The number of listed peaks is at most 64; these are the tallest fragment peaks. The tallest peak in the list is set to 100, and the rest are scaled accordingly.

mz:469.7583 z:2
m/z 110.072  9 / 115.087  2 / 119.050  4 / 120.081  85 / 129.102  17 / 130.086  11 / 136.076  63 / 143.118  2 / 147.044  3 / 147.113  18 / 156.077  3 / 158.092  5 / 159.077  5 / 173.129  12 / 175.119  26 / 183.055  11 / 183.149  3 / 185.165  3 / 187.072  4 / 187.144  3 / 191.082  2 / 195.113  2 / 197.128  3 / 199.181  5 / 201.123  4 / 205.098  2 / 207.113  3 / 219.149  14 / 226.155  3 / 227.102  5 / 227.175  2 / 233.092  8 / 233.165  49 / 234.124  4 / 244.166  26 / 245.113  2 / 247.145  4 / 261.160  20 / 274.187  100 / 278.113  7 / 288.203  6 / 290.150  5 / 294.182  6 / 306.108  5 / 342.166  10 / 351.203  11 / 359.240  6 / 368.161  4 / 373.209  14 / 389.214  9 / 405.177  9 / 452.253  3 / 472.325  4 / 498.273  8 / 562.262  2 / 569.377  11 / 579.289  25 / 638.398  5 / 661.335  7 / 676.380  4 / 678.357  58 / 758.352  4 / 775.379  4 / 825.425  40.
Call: IFVW(kyn)DVR [strong]
Mods: oxidation to kynurenine on W4 | Share of listed intensity explained: 58% | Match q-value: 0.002 | Stretches of unproven order: none
Explained peaks:
175.119  y1 +R
274.187  y2 +V
389.214  y3 +D
579.289  y4 +W(kyn)
290.150  y4++
678.357  y5 +V
825.425  y6 +F
261.160  b2 +IF
158.092  y1-NH3
562.262  y4-NH3
661.335  y5-NH3
233.165  a2
219.149  int(FV-CO)
247.145  int(FV)
278.113  int(W(kyn)D-CO)
306.108  int(W(kyn)D)
405.177  int(VW(kyn)D)
120.081  Imm-F

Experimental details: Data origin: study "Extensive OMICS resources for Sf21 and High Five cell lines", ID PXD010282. Organisms in this study: Spodoptera frugiperda and Trichoplusia ni. Experimental condition: strain: Sf21; material: cells; extract: tryptic peptides, high pH reversed-phase prefractionated; method: MaxQuant Andromeda peak list, HCD FTMS. Proteins were cut into peptides with trypsin. Where isotope peaks gave a fragment's charge, it was converted to its singly charged m/z.